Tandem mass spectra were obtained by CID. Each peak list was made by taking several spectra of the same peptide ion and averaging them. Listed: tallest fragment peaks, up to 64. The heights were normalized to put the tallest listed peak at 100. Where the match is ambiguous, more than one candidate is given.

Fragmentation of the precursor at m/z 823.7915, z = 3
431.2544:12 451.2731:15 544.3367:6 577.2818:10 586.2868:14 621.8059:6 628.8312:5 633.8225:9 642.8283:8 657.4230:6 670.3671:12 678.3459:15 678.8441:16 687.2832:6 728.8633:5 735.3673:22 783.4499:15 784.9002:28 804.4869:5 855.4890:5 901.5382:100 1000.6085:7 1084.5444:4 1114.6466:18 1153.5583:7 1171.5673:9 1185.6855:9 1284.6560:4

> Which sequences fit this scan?
  KELDALLADDSLANVPFLILGNK (99%)

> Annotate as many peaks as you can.
431.25 → y4
544.34 → y5
657.42 → y6
804.49 → y7
901.54 → y8
451.27 → y8²⁺
1000.61 → y9
1114.65 → y10
1185.69 → y11
670.37 → b6
783.45 → b7
1084.54 → b10
1171.57 → b11
586.29 → b11²⁺
1284.66 → b12
642.83 → b12²⁺
678.35 → b13²⁺
735.37 → b14²⁺
784.90 → b15²⁺
1153.56 → b11-H2O
577.28 → b11-H2O²⁺
633.82 → b12-H2O²⁺
678.84 → b13²⁺ M+1

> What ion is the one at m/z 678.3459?
It is b13²⁺ at m/z 678.3459: the first 13 residues (KELDALLADDSLA), charge 2+.

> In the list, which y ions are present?
y4, y5, y6, y7, y8, y9, y10 and y11.

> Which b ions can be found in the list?
b6, b7, b10, b11, b12, b13, b14 and b15.